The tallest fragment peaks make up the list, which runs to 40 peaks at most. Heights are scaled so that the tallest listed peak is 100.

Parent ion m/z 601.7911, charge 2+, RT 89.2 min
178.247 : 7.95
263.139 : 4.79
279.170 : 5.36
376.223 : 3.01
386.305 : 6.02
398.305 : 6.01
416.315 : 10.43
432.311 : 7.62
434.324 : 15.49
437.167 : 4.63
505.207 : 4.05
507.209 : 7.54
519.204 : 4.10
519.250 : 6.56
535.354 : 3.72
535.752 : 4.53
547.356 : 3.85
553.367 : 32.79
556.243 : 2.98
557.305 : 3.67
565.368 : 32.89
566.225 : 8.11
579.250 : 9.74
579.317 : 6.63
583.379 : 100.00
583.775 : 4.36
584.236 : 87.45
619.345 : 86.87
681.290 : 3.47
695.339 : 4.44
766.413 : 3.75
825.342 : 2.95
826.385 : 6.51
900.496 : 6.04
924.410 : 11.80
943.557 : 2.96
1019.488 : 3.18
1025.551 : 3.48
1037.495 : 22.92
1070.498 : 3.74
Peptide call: AYSDFPGSVLF
Certainty: secure
Mods: none | Molecular formula: C58H79N11O17 | Precursor error: +1.8 ppm | Explained intensity: 44% | Bonds covered: 6 of 10 | Source protein: Membrane-spanning 4-domains subfamily A member 6A (MS4A6A, Q9H2W1) | Protein positions: 211-221 | Species: Homo sapiens | Stretches of unproven order: A1-D4, G7-S8
Explained peaks: y2 279.17; b4 437.17; a5 556.24; b5-18 566.23; b5 584.24; y6 619.35; b6 681.29; y7 766.41; b8 825.34; b9 924.41; b10-18 1019.49; b10 1037.50

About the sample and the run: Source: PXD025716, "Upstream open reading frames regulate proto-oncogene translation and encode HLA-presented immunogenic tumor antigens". The analysed material came from Homo sapiens. The sample: material: CD34-enriched hematopoietic progenitor cells from mobilized blood; clinical group: benign (no hematological malignancy); extract: HLA class I peptides (W6/32 immunoaffinity); method: nano-LC-MS/MS, Orbitrap Fusion Lumos, CID, positive. The peptides went into the measurement without being digested by a protease. Acquired with CID fragmentation.